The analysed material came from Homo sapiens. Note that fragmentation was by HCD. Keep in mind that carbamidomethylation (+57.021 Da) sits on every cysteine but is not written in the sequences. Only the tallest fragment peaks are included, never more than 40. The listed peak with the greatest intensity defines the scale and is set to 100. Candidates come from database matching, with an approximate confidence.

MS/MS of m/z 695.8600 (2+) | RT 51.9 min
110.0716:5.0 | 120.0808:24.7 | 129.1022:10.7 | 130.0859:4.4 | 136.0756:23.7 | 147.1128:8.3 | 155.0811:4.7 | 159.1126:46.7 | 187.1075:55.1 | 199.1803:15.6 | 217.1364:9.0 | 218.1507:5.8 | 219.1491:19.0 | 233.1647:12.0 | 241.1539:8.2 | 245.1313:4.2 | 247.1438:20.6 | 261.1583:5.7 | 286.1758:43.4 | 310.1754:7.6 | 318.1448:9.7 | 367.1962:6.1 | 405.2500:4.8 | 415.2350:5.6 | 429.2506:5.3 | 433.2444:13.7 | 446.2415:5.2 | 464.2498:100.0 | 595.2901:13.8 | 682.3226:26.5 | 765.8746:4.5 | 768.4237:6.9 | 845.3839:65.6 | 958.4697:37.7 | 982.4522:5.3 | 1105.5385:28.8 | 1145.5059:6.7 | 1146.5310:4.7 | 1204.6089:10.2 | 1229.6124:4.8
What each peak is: 147.1128: y1 +K; 310.1754: y2 +Y; 367.1962: y3 +G; 464.2498: y4 +P; 595.2901: y5 +M; 682.3226: y6 +S; 845.3839: y7 +Y; 958.4697: y8 +I; 1105.5385: y9 +F; 1204.6089: y10 +V; 187.1075: b2 +SV; 286.1758: b3 +V; 433.2444: b4 +F; 129.1022: y1-H2O; 130.0859: y1-NH3; 446.2415: y4-H2O; 415.2350: b4-H2O; 159.1126: a2; 405.2500: a4; 155.0811: int PG; 219.1491: int VF-CO; 233.1647: int FI-CO; 247.1438: int VF; 261.1583: int FI; 318.1448: int PGY; 120.0808: Imm-F; 136.0756: Imm-Y
Assignment: SVVFIYSMPGYK - very strong, 99%
Modifications: none; Elemental formula: C67H99N13O17S; Backbone bonds with an ion: 10 of 11; Protein: Twinfilin-2 (TWF2, Q6IBS0); Protein positions: 252-263; Protein's organism: Homo sapiens; Observed mass: 1389.705 Da; Order taken from the database: S1-V2